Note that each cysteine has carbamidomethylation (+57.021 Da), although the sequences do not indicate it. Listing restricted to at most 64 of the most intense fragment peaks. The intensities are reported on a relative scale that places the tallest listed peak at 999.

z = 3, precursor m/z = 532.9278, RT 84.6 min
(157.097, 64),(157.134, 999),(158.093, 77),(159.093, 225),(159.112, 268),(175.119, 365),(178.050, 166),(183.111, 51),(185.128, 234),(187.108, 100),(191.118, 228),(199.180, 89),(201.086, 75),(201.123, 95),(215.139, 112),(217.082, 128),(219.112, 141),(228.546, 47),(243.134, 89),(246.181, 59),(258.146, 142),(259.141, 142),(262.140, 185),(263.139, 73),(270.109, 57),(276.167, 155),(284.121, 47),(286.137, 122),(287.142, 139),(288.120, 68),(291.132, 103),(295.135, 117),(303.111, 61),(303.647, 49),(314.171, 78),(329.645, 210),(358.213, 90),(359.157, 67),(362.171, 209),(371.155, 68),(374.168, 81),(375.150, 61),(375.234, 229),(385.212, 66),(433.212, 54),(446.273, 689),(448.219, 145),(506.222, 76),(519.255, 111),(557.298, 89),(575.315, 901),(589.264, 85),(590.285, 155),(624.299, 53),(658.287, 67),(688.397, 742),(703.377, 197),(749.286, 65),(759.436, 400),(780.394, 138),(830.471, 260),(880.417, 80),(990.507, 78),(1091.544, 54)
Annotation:
- 175.119: y1 +R
- 276.167: y2 +T
- 375.234: y3 +V
- 446.273: y4 +A
- 575.315: y5 +E
- 688.397: y6 +L
- 759.436: y7 +A
- 830.471: y8 +A
- 990.507: y9 +C
- 1091.544: y10 +T
- 219.112: b2 +FA
- 506.222: b5 +SEA
- 158.093: y1-NH3
- 259.141: y2-NH3
- 358.213: y3-NH3
- 557.298: y5-H2O
- 589.264: b6-H2O
- 749.286: b7-H2O
- 191.118: a2
- 157.134: AL-CO internal
- 183.111: VT-H2O internal
- 185.128: AL internal
- 201.086: EA internal
- 201.123: VT internal
- 215.139: LE-CO internal
- 217.082: SE internal
- 243.134: LE internal
- 270.109: ASE-H2O internal
- 288.120: ASE internal
- 303.111: CAA internal
- 314.171: ALE internal
- 359.157: ASEA internal
Proposed sequence: FASEATCAALEAVTR
Probability correct: 99%
Modified residues: only the fixed ones
Elemental formula: C67H109N19O24S
Calculated mass: 1595.7614 Da
Share of listed intensity explained: 65%
Cleavages seen: 11 of 14
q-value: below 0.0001
Protein: Deoxygenase (Rmet_3627, Q1LH77)
Species: Cupriavidus metallidurans

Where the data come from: The sample comes from Cupriavidus metallidurans CH34. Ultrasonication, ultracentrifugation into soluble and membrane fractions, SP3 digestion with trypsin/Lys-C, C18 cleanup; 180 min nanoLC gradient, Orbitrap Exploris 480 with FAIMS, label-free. Sample details: medium: Tris-buffered mineral salt medium with sodium gluconate. The peptides result from digestion with trypsin. Acquisition details: instrument Orbitrap Exploris 480, fragmentation HCD.